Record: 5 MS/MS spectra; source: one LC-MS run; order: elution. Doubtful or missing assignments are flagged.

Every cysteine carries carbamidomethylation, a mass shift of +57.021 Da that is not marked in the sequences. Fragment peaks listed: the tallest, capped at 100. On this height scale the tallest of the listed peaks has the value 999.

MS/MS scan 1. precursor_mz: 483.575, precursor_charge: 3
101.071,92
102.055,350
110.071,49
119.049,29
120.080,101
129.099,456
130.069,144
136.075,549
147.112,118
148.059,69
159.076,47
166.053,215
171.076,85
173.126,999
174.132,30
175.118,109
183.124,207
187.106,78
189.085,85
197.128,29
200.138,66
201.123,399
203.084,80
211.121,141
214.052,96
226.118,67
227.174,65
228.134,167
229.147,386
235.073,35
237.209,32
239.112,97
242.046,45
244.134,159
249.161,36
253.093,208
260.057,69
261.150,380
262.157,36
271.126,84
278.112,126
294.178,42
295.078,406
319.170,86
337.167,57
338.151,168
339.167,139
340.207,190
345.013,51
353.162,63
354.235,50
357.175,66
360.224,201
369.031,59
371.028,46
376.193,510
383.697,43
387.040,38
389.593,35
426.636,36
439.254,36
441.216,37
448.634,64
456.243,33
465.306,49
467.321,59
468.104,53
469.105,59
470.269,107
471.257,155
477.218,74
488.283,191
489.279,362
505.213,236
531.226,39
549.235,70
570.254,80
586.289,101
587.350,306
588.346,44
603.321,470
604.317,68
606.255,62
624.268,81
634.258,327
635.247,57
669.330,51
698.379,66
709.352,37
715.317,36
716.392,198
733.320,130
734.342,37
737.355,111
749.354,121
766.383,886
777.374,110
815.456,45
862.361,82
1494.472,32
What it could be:
* M[Oxidation]M[Oxidation]PIEVEVQVNK (0.99)
Modified residues: oxidation on M1 and oxidation on M2
Intensity explained: 24%
Fragment assignments: imm. Q 101.071; imm. E 102.055; y1 147.112; y5(2+) 294.178; b2 295.078; y3 360.224; b4-CH4SO 441.216; y4-H2O 470.269; y4-NH3 471.257; a4 477.218; y4 488.283; b4 505.213; b5-CH4SO 570.254; y5 587.350; b5 634.258; b6-CH4SO 669.330; y6-H2O 698.379; b6-H2O 715.317; y6 716.392; b6 733.320; y7 815.456; b7 862.361

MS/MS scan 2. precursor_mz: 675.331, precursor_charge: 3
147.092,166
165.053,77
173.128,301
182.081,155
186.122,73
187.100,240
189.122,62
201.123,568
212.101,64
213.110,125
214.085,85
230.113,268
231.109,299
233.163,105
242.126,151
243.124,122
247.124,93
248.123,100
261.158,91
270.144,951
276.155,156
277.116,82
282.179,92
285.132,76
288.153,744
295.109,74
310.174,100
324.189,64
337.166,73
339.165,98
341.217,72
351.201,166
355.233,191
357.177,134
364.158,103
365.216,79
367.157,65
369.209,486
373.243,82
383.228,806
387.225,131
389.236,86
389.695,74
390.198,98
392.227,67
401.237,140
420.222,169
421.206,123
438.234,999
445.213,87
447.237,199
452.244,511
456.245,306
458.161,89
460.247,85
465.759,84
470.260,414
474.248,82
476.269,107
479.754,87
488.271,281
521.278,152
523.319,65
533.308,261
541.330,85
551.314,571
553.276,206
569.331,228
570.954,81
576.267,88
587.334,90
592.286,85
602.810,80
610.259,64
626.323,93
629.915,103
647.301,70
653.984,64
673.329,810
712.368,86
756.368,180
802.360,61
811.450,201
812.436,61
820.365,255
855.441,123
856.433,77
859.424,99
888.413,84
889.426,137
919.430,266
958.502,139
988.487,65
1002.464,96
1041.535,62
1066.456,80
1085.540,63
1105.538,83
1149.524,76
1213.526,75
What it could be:
* GKHFELVFM[Oxidation]VM[Oxidation]PEHYK (0.99)
Modified residues: oxidation on M9 and oxidation on M11
Intensity explained: 24%
Fragment assignments: b2 186.122; y2 310.174; y5(2+) 337.166; int(PEH) 364.158; int(FEL) 390.198; y3 447.237; b4-H2O 452.244; b4 470.260; b8(2+) 479.754; b9(2+) 553.276; y4 576.267; b10(2+) 602.810; y5 673.329; b6 712.368; y6-H2O 802.360; b7 811.450; y6 820.365; y7 919.430; b8 958.502; y8-CH4SO 1002.464; y8 1066.456; b9 1105.538; y9-CH4SO 1149.524; y9 1213.526

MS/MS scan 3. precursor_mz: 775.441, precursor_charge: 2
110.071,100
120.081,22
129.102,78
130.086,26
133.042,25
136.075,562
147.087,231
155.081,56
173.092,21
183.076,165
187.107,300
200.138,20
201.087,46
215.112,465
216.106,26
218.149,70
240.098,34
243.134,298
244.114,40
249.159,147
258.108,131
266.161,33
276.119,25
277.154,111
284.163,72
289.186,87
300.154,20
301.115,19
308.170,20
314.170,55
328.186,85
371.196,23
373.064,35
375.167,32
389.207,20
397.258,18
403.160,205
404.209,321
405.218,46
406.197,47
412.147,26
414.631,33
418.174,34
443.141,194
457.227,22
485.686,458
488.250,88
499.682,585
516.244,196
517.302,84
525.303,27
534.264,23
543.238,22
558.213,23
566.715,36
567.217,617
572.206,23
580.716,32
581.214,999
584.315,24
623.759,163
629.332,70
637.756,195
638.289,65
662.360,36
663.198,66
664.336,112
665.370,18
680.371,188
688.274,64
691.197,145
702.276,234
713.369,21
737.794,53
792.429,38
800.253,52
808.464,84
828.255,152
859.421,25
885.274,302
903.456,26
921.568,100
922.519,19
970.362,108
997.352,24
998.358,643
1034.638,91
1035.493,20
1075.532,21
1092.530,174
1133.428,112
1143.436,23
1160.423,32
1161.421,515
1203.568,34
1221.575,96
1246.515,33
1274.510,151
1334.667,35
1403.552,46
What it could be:
* [Gln->pyro-Glu]-QQYIILKPGEIHK (0.90)
Modified residues: cyclisation to pyroglutamate on the N-terminus
Intensity explained: 16%
Fragment assignments: imm. H 110.071; y1-H2O 129.102; y1-NH3 130.086; imm. Y 136.075; b2 240.098; y2-H2O 266.161; a3 375.167; y3 397.258; b3 403.160; a4 488.250; b4 516.244; b5 629.332; y6-H2O 662.360; y6 680.371; y7 808.464; y8 921.568; y9 1034.638

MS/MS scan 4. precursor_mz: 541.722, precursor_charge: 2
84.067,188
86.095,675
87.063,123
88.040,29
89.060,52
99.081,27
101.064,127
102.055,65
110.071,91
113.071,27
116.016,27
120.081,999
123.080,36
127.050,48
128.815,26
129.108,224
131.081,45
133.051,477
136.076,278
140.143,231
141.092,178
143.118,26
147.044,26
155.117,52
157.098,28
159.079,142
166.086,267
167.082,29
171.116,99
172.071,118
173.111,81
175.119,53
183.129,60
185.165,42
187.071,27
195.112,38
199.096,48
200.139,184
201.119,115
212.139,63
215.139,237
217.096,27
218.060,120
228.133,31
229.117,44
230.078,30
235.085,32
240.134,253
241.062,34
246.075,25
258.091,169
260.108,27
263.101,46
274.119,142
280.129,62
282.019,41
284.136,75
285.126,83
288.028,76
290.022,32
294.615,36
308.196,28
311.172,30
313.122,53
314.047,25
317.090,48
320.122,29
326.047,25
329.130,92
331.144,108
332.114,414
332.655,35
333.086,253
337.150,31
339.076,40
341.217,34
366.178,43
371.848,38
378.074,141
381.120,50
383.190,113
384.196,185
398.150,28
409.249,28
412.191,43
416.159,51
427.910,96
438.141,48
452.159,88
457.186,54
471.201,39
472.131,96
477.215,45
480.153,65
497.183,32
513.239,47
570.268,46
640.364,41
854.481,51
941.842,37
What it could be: unassigned

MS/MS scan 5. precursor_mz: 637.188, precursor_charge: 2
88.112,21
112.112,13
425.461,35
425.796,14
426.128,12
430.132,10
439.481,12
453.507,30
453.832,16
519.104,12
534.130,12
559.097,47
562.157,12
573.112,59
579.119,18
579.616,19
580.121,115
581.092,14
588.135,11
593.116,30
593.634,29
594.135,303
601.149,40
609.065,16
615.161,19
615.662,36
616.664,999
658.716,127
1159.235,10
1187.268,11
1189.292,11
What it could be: no confident match

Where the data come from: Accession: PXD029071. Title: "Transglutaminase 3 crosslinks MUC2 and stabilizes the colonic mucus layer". Sample organism: Mus musculus. Colonic mucus scraped, reduced, separated by composite agarose-PAGE, Alcian Blue stained; MUC2 bands excised, reduced/alkylated, in-gel digested with trypsin then AspN, C18 stage-tip desalted; LC-MS/MS on Q Exactive HF. Recorded for this sample: strain: C57BL/6N; material: colonic mucus, MUC2 gel band; genotype: wild type. Digested with trypsin. Instrument used: Q Exactive HF.